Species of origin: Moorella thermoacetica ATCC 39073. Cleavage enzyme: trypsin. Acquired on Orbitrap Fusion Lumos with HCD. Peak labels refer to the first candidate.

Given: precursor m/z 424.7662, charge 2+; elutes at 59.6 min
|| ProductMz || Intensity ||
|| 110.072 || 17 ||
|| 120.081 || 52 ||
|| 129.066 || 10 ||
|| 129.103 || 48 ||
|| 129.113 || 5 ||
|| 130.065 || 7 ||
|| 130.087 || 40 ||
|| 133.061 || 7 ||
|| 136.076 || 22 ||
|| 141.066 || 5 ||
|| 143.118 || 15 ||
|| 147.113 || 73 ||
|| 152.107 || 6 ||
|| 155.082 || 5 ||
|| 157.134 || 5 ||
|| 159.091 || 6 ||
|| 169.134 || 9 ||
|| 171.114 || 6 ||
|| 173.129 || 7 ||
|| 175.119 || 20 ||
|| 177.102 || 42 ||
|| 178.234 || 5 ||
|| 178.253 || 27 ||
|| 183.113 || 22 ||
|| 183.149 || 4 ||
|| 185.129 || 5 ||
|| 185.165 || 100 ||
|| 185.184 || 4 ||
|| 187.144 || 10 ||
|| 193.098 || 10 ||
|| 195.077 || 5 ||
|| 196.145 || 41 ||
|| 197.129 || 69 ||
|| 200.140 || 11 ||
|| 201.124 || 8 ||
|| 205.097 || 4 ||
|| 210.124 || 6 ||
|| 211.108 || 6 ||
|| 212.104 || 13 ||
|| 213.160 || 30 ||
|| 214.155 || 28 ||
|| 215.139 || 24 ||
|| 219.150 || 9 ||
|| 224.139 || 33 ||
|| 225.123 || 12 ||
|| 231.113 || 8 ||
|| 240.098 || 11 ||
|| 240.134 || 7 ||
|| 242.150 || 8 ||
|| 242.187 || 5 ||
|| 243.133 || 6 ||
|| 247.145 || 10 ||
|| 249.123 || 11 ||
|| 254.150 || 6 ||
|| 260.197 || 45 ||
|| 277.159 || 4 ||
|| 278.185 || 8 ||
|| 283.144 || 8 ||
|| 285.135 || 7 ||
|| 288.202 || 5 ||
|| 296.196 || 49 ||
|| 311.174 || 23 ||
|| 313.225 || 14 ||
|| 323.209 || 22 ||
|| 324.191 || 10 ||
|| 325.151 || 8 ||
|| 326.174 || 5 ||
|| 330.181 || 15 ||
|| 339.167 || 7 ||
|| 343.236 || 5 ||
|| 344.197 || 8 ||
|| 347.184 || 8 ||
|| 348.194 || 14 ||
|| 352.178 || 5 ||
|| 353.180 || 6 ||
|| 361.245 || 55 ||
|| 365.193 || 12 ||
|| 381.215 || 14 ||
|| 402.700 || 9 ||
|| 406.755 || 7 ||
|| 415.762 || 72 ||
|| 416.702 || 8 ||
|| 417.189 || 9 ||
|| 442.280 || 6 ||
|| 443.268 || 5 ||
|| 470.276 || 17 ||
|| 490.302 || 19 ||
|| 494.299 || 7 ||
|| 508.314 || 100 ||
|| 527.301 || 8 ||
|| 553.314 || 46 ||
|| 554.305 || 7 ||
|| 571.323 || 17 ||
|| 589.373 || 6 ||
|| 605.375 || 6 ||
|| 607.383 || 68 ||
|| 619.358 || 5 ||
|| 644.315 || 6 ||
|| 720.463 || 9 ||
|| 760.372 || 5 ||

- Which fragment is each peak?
  147.11 → y1
260.20 → y2
361.25 → y3
508.31 → y4
607.38 → y5
720.46 → y6
242.15 → b2
129.10 → y1-H2O
130.09 → y1-NH3
242.19 → y2-H2O
343.24 → y3-H2O
490.30 → y4-H2O
589.37 → y5-H2O
224.14 → b2-H2O
225.12 → b2-NH3
323.21 → b3-H2O
324.19 → b3-NH3
470.28 → b4-H2O
571.32 → b5-H2O
214.16 → a2
313.23 → a3
415.76 → precursor-H2O²⁺
330.18 → internal VFT-H2O
348.19 → internal VFT
120.08 → immonium F

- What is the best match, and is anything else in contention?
  QLVFTLK
Estimated confidence: 0.99

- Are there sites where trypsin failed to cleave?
  Count: 0.

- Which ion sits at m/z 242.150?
  The peak at m/z 242.150 is b2: the first 2 residues (QL), charge 1+.

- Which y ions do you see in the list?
  y1, y2, y3, y4, y5 and y6.

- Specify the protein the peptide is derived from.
  glutamate synthase (NADPH) (Moth_1292, Q2RIY3), residues 291 to 297 (not unique: other genes encoding it, 1).